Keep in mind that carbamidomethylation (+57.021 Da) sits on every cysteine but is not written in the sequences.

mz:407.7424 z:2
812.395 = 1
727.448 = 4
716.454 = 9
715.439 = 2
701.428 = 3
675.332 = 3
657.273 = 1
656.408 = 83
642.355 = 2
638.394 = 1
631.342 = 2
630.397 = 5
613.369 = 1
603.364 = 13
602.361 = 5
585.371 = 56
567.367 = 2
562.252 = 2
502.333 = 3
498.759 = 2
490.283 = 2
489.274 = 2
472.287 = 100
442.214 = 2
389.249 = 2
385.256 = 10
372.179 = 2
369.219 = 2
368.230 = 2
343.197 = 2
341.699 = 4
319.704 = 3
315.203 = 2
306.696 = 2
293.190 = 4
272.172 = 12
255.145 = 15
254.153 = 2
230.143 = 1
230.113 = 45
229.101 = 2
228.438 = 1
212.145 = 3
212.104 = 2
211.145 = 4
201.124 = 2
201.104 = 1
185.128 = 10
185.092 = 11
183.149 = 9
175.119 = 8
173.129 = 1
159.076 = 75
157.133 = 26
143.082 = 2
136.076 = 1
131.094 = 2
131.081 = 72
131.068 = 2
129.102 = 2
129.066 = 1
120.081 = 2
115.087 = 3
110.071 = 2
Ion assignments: 175.119: y1 | 272.172: y2 | 385.256: y3 | 585.371: y5 | 293.190: y5++ | 230.113: b2 | 255.145: y2-NH3 | 368.230: y3-NH3 | 567.367: y5-H2O | 212.104: b2-H2O
Ranking:
1. QTTVLPR (likely, 70%)
Neutral mass: 813.470 Da

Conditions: Organism(s): Rattus norvegicus. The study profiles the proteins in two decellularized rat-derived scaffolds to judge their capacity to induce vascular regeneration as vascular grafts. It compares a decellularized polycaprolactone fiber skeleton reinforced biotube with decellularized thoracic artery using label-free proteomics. Experimental condition: material: decellularized polycaprolactone fiber reinforced biotube. Enzyme: trypsin. Data were collected with HCD fragmentation on Orbitrap Fusion.